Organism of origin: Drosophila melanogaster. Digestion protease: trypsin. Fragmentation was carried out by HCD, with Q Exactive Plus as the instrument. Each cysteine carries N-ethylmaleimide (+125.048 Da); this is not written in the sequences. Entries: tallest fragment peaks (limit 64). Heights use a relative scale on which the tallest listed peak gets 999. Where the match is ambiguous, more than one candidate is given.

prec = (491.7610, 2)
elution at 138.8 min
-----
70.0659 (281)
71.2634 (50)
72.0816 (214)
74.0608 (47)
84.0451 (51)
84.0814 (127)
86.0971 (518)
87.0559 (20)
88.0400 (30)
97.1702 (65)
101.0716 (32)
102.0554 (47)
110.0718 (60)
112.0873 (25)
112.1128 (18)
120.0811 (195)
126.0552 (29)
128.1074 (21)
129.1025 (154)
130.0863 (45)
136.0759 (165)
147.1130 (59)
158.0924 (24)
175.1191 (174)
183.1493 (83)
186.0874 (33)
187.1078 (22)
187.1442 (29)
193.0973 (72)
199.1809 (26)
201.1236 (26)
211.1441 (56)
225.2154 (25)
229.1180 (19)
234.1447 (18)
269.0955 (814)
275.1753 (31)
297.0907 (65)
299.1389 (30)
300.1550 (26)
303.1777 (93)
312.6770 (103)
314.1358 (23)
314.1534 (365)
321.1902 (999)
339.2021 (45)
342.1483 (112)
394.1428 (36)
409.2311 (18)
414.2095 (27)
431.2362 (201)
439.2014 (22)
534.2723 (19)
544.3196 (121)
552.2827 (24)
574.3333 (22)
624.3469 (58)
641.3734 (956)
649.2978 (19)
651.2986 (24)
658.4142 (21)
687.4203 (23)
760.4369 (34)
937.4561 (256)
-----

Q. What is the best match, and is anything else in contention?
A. CLPLQQR (0.99)

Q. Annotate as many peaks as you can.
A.
* 175.1191 = y1 +R
* 303.1777 = y2 +Q
* 431.2362 = y3 +Q
* 544.3196 = y4 +L
* 641.3734 = y5 +P
* 321.1902 = y5++
* 342.1483 = b2 +CL
* 439.2014 = b3 +P
* 552.2827 = b4 +L
* 158.0924 = y1-NH3
* 414.2095 = y3-NH3
* 624.3469 = y5-NH3
* 312.6770 = y5-NH3++
* 534.2723 = b4-H2O
* 314.1534 = a2
* 183.1493 = internal LP-CO
* 211.1441 = internal LP
* 339.2021 = internal PLQ
* 70.0659 = P immonium
* 84.0451 = Q-NH3 immonium
* 86.0971 = L/I immonium
* 101.0716 = Q immonium
* 112.0873 = R-NH3 immonium